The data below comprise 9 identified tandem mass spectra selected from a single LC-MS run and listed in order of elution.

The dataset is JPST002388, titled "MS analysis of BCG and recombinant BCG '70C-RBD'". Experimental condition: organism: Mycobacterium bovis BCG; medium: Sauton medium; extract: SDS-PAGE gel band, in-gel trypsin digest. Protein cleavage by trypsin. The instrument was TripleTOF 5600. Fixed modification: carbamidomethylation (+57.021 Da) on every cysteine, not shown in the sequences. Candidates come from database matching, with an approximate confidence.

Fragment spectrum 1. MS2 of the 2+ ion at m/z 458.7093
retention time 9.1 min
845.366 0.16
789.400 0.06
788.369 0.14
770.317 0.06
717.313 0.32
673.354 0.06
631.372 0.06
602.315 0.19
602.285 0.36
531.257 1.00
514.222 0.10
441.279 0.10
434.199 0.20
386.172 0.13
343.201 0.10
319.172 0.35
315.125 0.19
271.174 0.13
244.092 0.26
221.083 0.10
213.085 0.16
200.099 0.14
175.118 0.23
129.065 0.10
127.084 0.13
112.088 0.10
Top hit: AGADAPDSGR
Confidence: almost certain
Explained intensity: 81%
Fragment annotation: 175.118 -> y1 +R, 319.172 -> y3 +SG, 434.199 -> y4 +D, 531.257 -> y5 +P, 602.285 -> y6 +A, 717.313 -> y7 +D, 788.369 -> y8 +A, 845.366 -> y9 +G, 129.065 -> b2 +AG, 200.099 -> b3 +A, 315.125 -> b4 +D, 386.172 -> b5 +A, 514.222 -> y5-NH3, 770.317 -> y8-H2O, 213.085 -> int. PD, 244.092 -> int. GAD, 112.088 -> immonium R-NH3

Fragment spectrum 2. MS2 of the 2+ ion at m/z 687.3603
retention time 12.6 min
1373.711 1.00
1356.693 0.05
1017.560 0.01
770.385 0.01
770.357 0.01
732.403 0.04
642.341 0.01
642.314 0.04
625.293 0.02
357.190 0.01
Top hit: RAEVADQINTTR
Confidence: highly likely
Explained intensity: 93%
Fragment annotation: 732.403 -> y6, 357.190 -> b3 +RAE, 642.314 -> b6 +VAD, 770.385 -> b7 +Q, 625.293 -> b6-NH3, 1373.711 -> precursor

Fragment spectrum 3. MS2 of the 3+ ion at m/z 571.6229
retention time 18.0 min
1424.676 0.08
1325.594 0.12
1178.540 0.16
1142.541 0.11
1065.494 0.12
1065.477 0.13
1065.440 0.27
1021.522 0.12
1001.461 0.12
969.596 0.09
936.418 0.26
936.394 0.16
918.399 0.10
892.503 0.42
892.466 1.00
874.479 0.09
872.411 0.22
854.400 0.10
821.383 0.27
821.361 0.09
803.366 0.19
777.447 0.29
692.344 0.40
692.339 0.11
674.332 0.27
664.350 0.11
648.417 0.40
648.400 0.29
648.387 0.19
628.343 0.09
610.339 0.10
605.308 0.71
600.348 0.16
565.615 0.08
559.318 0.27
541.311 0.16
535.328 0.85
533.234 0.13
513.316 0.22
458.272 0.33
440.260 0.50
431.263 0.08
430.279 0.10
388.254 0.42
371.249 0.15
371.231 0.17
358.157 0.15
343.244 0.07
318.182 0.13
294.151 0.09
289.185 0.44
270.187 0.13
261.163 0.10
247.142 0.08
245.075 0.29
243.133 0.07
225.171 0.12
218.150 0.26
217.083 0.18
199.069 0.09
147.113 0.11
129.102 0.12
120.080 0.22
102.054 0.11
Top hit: RLTSM[Oxidation]SEDELFVAAK
Confidence: almost certain
Explained intensity: 77%
Fragment annotation: 147.113 -> y1 +K, 218.150 -> y2 +A, 289.185 -> y3 +A, 388.254 -> y4 +V, 535.328 -> y5 +F, 648.400 -> y6 +L, 777.447 -> y7 +E, 892.466 -> y8 +D, 1021.522 -> y9 +E, 270.187 -> b2 +RL, 371.249 -> b3 +T, 458.272 -> b4 +S, 605.308 -> b5 +M[Oxidation], 692.339 -> b6 +S, 821.383 -> b7 +E, 936.418 -> b8 +D, 1065.440 -> b9 +E, 533.234 -> b9^2, 1178.540 -> b10 +L, 1325.594 -> b11 +F, 1424.676 -> b12 +V, 129.102 -> y1-H2O, 371.231 -> y4-NH3, 874.479 -> y8-H2O, 440.260 -> b4-H2O, 541.311 -> b5-CH4SO, 294.151 -> b5-H2O^2, 628.343 -> b6-CH4SO, 674.332 -> b6-H2O, 803.366 -> b7-H2O, 872.411 -> b8-CH4SO, 918.399 -> b8-H2O, 1001.461 -> b9-CH4SO, 343.244 -> a3, 430.279 -> a4, 664.350 -> a6, 565.615 -> precursor-H2O^3, 199.069 -> int. SE-H2O, 217.083 -> int. SE, 243.133 -> int. EL, 245.075 -> int. ED, 247.142 -> int. FV, 261.163 -> int. LF, 318.182 -> int. FVA, 358.157 -> int. DEL, 431.263 -> int. LFVA, 102.054 -> immonium E, 120.080 -> immonium F

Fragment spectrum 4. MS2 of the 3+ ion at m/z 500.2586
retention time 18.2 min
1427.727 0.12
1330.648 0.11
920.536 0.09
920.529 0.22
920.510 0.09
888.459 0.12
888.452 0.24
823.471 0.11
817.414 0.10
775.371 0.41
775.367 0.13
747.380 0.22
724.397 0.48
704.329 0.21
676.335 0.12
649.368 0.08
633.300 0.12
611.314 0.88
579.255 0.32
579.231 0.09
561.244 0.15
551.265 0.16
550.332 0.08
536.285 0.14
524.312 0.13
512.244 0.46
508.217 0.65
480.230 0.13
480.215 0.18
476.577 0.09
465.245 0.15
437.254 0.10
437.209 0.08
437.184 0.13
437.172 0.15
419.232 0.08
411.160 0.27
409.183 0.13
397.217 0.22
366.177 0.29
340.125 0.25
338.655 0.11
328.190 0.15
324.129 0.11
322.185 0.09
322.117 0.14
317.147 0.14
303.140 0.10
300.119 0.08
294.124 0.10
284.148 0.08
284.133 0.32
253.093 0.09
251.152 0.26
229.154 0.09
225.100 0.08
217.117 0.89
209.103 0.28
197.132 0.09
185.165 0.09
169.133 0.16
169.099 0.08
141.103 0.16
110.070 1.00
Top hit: APSDHAPVLVDLHAG
Confidence: almost certain
Explained intensity: 73%
Fragment annotation: 284.133 -> y3 +HAG, 397.217 -> y4 +L, 512.244 -> y5 +D, 611.314 -> y6 +V, 724.397 -> y7 +L, 823.471 -> y8 +V, 920.529 -> y9 +P, 1330.648 -> y13, 1427.727 -> y14 +P, 476.577 -> y14^3, 169.099 -> b2 +AP, 508.217 -> b5 +SDH, 579.255 -> b6 +A, 338.655 -> b7^2 +P, 775.371 -> b8 +V, 888.459 -> b9 +L, 561.244 -> b6-H2O, 141.103 -> a2, 480.215 -> a5, 551.265 -> a6, 747.380 -> a8, 169.133 -> int. PV-CO, 197.132 -> int. PV, 209.103 -> int. HA, 225.100 -> int. DH-CO, 251.152 -> int. LH, 253.093 -> int. DH, 300.119 -> int. PSD, 322.117 -> int. SDH-H2O, 322.185 -> int. LHA, 324.129 -> int. DHA, 328.190 -> int. LVD, 340.125 -> int. SDH, 366.177 -> int. DLH, 411.160 -> int. SDHA, 437.172 -> int. PSDH, 437.209 -> int. DLHA, 465.245 -> int. VDLH, 524.312 -> int. PVLVD, 110.070 -> immonium H

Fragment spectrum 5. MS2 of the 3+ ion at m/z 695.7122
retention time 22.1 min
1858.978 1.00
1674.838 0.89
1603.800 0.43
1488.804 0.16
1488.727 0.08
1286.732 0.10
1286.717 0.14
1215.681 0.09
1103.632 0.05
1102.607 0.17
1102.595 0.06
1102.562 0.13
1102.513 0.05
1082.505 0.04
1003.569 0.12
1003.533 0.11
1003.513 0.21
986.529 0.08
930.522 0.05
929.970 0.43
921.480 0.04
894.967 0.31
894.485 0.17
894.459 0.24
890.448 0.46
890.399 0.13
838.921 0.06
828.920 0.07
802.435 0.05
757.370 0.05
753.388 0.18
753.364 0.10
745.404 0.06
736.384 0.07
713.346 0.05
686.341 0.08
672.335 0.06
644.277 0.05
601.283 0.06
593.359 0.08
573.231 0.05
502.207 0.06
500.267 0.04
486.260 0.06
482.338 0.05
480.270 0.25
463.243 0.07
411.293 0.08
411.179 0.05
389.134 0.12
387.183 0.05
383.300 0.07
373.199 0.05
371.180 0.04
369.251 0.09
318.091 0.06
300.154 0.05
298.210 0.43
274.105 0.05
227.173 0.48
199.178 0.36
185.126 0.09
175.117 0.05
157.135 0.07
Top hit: LLALADSDAIVLHCLPAHR
Confidence: almost certain
Explained intensity: 77%
Fragment annotation: 175.117 -> y1 +R, 480.270 -> y4 +PAH, 593.359 -> y5 +L, 753.388 -> y6 +C, 890.448 -> y7 +H, 1003.533 -> y8 +L, 1102.595 -> y9 +V, 1215.681 -> y10 +I, 1286.717 -> y11 +A, 1488.804 -> y13 +SD, 1603.800 -> y14 +D, 802.435 -> y14^2, 1674.838 -> y15 +A, 894.459 -> y16^2 +L, 1858.978 -> y17 +A, 929.970 -> y17^2, 986.529 -> y18^2 +L, 227.173 -> b2 +LL, 298.210 -> b3 +A, 411.293 -> b4 +L, 482.338 -> b5 +A, 463.243 -> y4-NH3, 736.384 -> y6-NH3, 828.920 -> y15-H2O^2, 921.480 -> y17-NH3^2, 199.178 -> a2, 383.300 -> a4, 157.135 -> int. LA-CO, 185.126 -> int. LA, 274.105 -> int. ADS, 300.154 -> int. LAD, 318.091 -> int. DSD, 369.251 -> int. LALA, 371.180 -> int. CLP, 387.183 -> int. LADS, 389.134 -> int. ADSD, 411.179 -> int. LHC, 894.967 -> y16^2 isotope

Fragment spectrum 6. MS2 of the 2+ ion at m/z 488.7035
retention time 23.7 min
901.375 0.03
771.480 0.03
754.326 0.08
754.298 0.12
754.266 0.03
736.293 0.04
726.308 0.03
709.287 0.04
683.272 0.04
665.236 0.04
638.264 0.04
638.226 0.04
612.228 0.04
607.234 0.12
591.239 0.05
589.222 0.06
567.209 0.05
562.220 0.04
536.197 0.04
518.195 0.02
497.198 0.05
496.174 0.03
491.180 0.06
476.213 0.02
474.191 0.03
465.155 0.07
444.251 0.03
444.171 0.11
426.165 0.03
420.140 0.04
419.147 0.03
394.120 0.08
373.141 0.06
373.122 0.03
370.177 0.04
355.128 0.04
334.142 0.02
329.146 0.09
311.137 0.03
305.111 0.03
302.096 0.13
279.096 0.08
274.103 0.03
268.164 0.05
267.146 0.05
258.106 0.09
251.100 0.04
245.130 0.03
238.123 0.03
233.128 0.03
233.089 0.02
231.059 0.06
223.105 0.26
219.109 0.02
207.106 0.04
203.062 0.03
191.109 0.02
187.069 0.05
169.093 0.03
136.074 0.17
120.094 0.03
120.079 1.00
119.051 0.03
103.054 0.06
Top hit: YDDAAAFFG
Confidence: almost certain
Explained intensity: 63%
Fragment annotation: 223.105 -> y2 +FG, 370.177 -> y3 +F, 279.096 -> b2 +YD, 394.120 -> b3 +D, 465.155 -> b4 +A, 536.197 -> b5 +A, 607.234 -> b6 +A, 754.298 -> b7 +F, 901.375 -> b8 +F, 518.195 -> b5-H2O, 589.222 -> b6-H2O, 736.293 -> b7-H2O, 251.100 -> a2, 726.308 -> a7, 187.069 -> int. DA, 203.062 -> int. DD-CO, 219.109 -> int. AF, 231.059 -> int. DD, 258.106 -> int. DAA, 302.096 -> int. DDA, 329.146 -> int. DAAA, 120.079 -> immonium F, 136.074 -> immonium Y

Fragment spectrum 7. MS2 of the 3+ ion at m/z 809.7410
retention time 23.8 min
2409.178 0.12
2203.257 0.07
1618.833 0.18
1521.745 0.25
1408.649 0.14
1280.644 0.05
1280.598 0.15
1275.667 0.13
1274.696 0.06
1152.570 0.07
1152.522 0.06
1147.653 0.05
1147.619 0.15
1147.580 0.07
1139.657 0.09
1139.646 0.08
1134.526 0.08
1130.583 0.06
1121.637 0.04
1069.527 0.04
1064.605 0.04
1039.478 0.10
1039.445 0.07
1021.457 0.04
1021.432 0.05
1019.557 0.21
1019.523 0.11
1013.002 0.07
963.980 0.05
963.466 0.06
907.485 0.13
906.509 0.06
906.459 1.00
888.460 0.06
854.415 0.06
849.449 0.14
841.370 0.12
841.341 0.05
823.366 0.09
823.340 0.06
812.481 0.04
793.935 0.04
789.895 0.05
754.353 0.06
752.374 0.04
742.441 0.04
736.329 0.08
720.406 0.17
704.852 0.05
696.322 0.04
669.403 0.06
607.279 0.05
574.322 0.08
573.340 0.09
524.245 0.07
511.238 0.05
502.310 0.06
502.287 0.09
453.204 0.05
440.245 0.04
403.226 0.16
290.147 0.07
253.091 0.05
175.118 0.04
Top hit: DHSLATESPTLQQLGEFAVIDR
Confidence: almost certain
Explained intensity: 75%
Fragment annotation: 175.118 -> y1 +R, 290.147 -> y2 +D, 403.226 -> y3 +I, 502.287 -> y4 +V, 573.340 -> y5 +A, 720.406 -> y6 +F, 849.449 -> y7 +E, 906.459 -> y8 +G, 1019.557 -> y9 +L, 1147.619 -> y10 +Q, 574.322 -> y10^2, 1275.667 -> y11 +Q, 793.935 -> y14^2 +PTL, 253.091 -> b2 +DH, 453.204 -> b4 +SL, 524.245 -> b5 +A, 754.353 -> b7 +TE, 841.370 -> b8 +S, 1039.478 -> b10 +PT, 1152.570 -> b11 +L, 1280.598 -> b12 +Q, 1408.649 -> b13 +Q, 704.852 -> b13^2, 1521.745 -> b14 +L, 789.895 -> b15^2 +G, 854.415 -> b16^2 +E, 963.466 -> b18^2 +FA, 1013.002 -> b19^2 +V, 1069.527 -> b20^2 +I, 888.460 -> y8-H2O, 1130.583 -> y10-NH3, 1147.580 -> y21-H2O^2, 607.279 -> b6-H2O, 736.329 -> b7-H2O, 823.366 -> b8-H2O, 1021.457 -> b10-H2O, 511.238 -> b10-H2O^2, 1134.526 -> b11-H2O, 696.322 -> b13-NH3^2, 752.374 -> b14-H2O^2, 440.245 -> int. PTLQ, 963.980 -> b18^2 isotope

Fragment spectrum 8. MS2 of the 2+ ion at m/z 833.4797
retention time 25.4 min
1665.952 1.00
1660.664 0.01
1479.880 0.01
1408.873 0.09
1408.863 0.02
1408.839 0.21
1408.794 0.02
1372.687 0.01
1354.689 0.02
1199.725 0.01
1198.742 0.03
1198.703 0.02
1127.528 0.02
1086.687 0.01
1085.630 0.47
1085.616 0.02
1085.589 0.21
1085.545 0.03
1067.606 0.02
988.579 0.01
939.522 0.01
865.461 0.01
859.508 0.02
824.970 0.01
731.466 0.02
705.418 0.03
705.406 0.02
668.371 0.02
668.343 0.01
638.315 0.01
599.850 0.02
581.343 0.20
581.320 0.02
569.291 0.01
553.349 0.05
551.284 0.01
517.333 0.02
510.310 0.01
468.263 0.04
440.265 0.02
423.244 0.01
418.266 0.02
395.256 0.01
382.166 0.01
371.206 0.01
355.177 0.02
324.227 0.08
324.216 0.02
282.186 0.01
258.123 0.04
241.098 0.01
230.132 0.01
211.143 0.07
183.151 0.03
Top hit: WAPLLPEGATLVSLAK
Confidence: almost certain
Explained intensity: 59%
Fragment annotation: 418.266 -> y4, 517.333 -> y5 +V, 731.466 -> y7 +TL, 988.579 -> y10 +EGA, 1085.616 -> y11 +P, 1198.703 -> y12 +L, 599.850 -> y12^2, 1408.839 -> y14 +PL, 1479.880 -> y15 +A, 258.123 -> b2 +WA, 355.177 -> b3 +P, 468.263 -> b4 +L, 581.343 -> b5 +L, 1067.606 -> y11-H2O, 230.132 -> a2, 440.265 -> a4, 553.349 -> a5, 824.970 -> precursor-NH3^2, 1665.952 -> precursor, 324.227 -> int. PLL, 569.291 -> int. PEGATL, 1199.725 -> y12 isotope

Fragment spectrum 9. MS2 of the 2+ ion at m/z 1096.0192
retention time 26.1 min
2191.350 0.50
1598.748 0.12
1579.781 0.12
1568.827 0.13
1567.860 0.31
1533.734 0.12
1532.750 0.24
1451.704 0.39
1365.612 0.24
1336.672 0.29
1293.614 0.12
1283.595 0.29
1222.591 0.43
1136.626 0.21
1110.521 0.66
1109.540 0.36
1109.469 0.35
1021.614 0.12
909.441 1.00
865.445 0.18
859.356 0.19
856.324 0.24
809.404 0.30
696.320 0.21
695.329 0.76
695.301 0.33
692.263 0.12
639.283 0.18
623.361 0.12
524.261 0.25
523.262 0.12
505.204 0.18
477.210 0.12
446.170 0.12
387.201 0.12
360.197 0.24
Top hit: AFSSGGSFDLIAETIGDYQGR
Confidence: highly likely
Explained intensity: 31%
Fragment annotation: 360.197 -> y3 +QGR, 523.262 -> y4 +Y, 695.301 -> y6 +GD, 909.441 -> y8 +TI, 1109.540 -> y10 +AE, 1222.591 -> y11 +I, 856.324 -> b9, 1579.781 -> y14-H2O, 1365.612 -> b14-H2O